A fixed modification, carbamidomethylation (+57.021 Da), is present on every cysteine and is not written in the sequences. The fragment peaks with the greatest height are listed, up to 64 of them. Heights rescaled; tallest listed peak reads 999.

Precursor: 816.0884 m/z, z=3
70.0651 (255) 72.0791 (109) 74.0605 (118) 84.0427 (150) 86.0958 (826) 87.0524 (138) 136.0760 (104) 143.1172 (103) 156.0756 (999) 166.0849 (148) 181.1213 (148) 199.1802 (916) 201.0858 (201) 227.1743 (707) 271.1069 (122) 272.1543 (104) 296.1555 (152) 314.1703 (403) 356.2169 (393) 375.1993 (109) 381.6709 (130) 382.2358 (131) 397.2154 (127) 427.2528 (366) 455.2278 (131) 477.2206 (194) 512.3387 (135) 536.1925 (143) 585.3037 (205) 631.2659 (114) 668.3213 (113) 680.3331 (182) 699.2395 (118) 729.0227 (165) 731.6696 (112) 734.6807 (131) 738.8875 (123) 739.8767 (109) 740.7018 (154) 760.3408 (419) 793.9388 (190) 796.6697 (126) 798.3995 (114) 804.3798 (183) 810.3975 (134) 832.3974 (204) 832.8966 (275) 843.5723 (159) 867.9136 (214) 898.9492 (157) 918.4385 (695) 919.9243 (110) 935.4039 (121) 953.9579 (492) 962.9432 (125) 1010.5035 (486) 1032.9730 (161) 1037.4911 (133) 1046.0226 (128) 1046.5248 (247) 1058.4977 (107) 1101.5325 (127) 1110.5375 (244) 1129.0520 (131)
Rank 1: LLEAIATAGGEHPVDVIPTFMGAH
Confidence: 90%
Runners-up: n/a
PTMs: none | Elemental formula: C110H172N28O33S | Share of listed intensity explained: 62% | Organism: Haloferax mediterranei | Specificity: one end was not made by the enzyme | Residues whose order the peaks leave open: G9-I17, P18-A23
Explained peaks: 70.0651 Imm-P; 72.0791 Imm-V; 74.0605 Imm-T; 84.0427 Imm-E-H2O; 86.0958 Imm-L/I; 156.0756 y1+; 199.1802 a2+; 201.0858 int EA; 227.1743 b2+; 314.1703 int LEA; 356.2169 b3+; 427.2528 b4+; 760.3408 y7+; 832.3974 y16++; 832.8966 y16++ isotope; 867.9136 y17++; 918.4385 y18++; 953.9579 y19++; 1010.5035 y20++; 1046.0226 y21++; 1046.5248 y21++ isotope; 1101.5325 y22-H2O++; 1110.5375 y22++

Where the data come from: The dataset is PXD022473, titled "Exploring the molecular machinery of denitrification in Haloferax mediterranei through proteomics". Origin (species): Haloferax mediterranei ATCC 33500. Recorded for this sample: strain: R-4 (ATCC 33500); material: membrane fraction (detergent micelles); genotype: wild type; treatment: anaerobic with 50 mM nitrate (denitrifying); time: 6 days anaerobic incubation; medium: 20% salt water with 0.5% yeast extract; extract: Triton X-100 solubilised membrane proteins; method: reversed-phase peptide LC, positive ESI QTOF, Auto MS/MS. Proteolysis was carried out with trypsin. The spectra were recorded with CID fragmentation.